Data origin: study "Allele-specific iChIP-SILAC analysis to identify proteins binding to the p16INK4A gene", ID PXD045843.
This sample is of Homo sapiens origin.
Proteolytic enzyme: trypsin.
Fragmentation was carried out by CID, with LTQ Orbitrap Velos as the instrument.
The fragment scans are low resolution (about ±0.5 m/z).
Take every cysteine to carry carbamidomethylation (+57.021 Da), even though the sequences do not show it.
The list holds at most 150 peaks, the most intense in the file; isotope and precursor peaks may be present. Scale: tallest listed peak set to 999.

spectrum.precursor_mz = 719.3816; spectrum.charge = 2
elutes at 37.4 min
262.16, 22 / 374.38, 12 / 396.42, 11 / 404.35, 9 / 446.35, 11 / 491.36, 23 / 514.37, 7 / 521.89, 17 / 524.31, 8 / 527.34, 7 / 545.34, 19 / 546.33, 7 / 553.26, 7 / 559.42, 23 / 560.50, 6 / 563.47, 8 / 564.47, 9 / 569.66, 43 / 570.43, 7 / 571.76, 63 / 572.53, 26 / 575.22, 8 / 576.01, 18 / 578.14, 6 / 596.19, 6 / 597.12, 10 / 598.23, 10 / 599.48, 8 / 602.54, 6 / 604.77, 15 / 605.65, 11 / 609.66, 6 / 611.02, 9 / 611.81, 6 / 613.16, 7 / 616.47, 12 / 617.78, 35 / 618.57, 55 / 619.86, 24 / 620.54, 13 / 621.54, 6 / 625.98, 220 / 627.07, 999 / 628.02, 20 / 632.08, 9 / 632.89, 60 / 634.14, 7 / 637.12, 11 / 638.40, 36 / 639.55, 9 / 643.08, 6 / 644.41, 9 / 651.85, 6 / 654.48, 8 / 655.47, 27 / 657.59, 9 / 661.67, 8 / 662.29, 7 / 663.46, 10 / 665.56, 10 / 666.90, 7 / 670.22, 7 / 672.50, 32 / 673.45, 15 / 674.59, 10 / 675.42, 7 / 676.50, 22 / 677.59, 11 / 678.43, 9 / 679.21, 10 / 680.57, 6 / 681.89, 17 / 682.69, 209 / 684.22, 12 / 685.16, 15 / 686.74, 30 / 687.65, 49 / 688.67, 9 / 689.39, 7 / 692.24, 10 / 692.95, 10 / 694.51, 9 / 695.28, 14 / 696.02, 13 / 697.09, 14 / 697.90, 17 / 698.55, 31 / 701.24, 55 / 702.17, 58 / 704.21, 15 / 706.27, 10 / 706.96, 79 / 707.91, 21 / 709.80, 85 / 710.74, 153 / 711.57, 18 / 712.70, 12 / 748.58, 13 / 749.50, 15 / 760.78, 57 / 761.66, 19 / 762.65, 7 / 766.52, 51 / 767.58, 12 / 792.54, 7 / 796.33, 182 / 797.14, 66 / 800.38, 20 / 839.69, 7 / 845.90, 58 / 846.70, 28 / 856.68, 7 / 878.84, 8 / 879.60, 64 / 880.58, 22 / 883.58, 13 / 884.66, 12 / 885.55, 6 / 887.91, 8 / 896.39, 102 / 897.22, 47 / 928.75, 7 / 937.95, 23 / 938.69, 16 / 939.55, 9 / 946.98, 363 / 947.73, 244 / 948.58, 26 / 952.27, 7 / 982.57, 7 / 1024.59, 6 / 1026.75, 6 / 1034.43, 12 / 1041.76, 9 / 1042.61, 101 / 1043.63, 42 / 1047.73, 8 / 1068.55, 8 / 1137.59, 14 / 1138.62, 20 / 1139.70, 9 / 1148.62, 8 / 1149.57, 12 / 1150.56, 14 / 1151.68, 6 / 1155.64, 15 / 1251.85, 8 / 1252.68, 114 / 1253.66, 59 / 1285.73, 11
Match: GQPIYIQFSNHK[+6.0201] [secure]
PTMs: a heavy SILAC label on K12 | Monoisotopic mass: 1436.7508 Da | Share of listed intensity explained: 35% | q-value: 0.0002 | Protein: Polypyrimidine tract-binding protein 1 (PTBP1, P26599) | Protein positions: 123-134 | Protein's organism: Homo sapiens | Measured neutral mass: 1436.749 Da
Peak identities: 627.07 y10++, 710.74 p-H2O++, 1252.68 y10, 1042.61 y8, 879.60 y7, 1253.66 y10 isotope, 766.52 y6, 1043.63 y8 isotope, 638.40 y5, 672.50 b6, 655.47 b6-NH3, 559.42 b5, 491.36 y4, 880.58 y7 isotope, 1138.62 y9-NH3, 673.45 b6 isotope, 767.58 y6 isotope, 639.55 y5 isotope, 1139.70 y9-NH3 isotope, 560.50 b5 isotope